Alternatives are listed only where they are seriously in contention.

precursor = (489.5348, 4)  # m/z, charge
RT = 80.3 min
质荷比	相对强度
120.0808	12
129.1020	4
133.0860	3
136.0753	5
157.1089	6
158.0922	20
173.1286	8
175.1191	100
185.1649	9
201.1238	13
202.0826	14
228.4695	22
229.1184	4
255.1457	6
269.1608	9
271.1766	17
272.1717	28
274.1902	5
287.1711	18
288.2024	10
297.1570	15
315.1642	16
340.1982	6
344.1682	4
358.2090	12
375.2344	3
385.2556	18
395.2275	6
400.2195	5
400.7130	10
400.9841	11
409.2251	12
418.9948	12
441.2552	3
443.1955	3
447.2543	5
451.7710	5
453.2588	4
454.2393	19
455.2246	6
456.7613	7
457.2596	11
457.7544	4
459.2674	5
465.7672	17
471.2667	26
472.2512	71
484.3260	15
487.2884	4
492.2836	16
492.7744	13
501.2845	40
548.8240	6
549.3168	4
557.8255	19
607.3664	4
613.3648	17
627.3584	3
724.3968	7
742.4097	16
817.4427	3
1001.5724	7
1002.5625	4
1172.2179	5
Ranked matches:
1. QHRGPQLLALVEEVLPR (0.99)
Modified residues: none; Chemical formula: C87H147N27O24; Calculated monoisotopic mass: 1954.1112 Da; Precursor error: -0.6 ppm; Matched intensity: 51%; Backbone bonds with an ion: 10 of 16; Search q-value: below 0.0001; Protein: Podocalyxin-like protein 2 (PODXL2, Q9NZ53); Position in protein: 407-423; Precursor neutral mass: 1954.110 Da; Residues whose order the peaks leave open: Q1-L7
Assignments:
| m/z | ion |
|---|---|
| 175.1191 | y(1) |
| 501.2845 | b(9)++ |
| 272.1717 | y(2) |
| 158.0922 | y(1)-NH3 |
| 557.8255 | b(10)++ |
| 385.2556 | y(3) |
| 613.3648 | y(5) |
| 465.7672 | b(8)++ |
| 742.4097 | y(6) |
| 492.2836 | b(9)-H2O++ |
| 484.3260 | y(4) |
| 201.1238 | int(VE-CO) |
| 492.7744 | b(9)-NH3++ |
| 409.2251 | b(7)++ |
| 400.7130 | b(7)-NH3++ |
| 1001.5724 | b(9) |
| 456.7613 | b(8)-H2O++ |
| 724.3968 | y(6)-H2O |
| 255.1457 | y(2)-NH3 |
| 548.8240 | b(10)-H2O++ |
| 157.1089 | y(1)-H2O |
| 400.2195 | b(7)-H2O++ |
| 549.3168 | b(10)-NH3++ |
| 344.1682 | b(6)-NH3++ |
| 229.1184 | int(VE) |
| 607.3664 | b(11)++ |
| 817.4427 | b(7) |

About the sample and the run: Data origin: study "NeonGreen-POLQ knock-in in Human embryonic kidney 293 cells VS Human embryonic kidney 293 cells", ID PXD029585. Taxon: Homo sapiens. Sample conditions: strain: HEK-293T; material: nuclear extract; extract: mNeonGreen-Trap immunoprecipitation. Proteolysis was carried out with trypsin. The measurements used Orbitrap Exploris 480 as the mass spectrometer and HCD for fragmentation.